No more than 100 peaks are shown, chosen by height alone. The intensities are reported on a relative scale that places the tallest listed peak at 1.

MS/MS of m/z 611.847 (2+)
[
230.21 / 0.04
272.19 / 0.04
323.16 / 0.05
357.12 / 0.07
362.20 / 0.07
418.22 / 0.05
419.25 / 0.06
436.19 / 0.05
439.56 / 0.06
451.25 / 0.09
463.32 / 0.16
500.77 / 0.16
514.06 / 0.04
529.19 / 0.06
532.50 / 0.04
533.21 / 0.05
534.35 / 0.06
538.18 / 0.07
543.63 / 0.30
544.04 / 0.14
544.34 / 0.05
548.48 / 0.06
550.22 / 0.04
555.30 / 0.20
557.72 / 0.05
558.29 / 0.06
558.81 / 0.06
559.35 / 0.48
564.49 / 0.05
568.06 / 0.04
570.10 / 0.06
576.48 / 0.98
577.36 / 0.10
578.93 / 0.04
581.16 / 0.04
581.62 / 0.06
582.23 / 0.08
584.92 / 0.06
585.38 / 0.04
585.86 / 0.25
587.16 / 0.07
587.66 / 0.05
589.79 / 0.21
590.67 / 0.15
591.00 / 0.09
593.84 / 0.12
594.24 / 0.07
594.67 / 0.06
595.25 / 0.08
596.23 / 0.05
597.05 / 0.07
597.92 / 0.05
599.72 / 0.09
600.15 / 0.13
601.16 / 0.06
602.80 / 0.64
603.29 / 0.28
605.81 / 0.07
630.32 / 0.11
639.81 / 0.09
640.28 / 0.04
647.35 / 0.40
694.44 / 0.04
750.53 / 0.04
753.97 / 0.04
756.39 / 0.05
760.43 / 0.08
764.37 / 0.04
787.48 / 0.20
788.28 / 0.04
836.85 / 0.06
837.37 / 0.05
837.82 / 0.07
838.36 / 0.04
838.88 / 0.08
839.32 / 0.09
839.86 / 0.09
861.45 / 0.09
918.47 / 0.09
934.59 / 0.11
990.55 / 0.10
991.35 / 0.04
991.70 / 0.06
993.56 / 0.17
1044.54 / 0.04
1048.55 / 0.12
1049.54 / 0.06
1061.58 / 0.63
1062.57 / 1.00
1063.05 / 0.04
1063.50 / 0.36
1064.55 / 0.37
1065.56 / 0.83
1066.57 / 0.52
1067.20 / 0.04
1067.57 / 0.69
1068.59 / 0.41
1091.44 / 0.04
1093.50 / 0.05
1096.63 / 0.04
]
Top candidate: [+304.2071]-GTIPNFGGR - high, 99%
Molecular formula: C48[13C]7H88N14[15N]2O15
Calculated monoisotopic mass: 1221.6791 Da
Intensity explained: 24%
Cleavages seen: 7 of 8
Neutral mass: 1221.679 Da
Specificity: one end was not made by the enzyme
Stretches of unproven order: none
Assignments: 272.19 y3-NH3, 362.20 b1, 419.25 y4-NH3, 436.19 y4, 463.32 b2, 548.48 a3, 550.22 y5, 558.29 b3-H2O, 576.48 b3, 577.36 b3 iso1, 602.80 prec-H2O++, 630.32 y6-NH3, 647.35 y6, 760.43 y7, 787.48 b5, 861.45 y8, 934.59 b6, 1048.55 b8, 1049.54 b8 iso1

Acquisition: The sample was sourced from Streptomyces formicae. The digestion used trypsin. Run on Orbitrap Eclipse, fragmented with CID. MS2 resolution: low (0.5 m/z tolerance).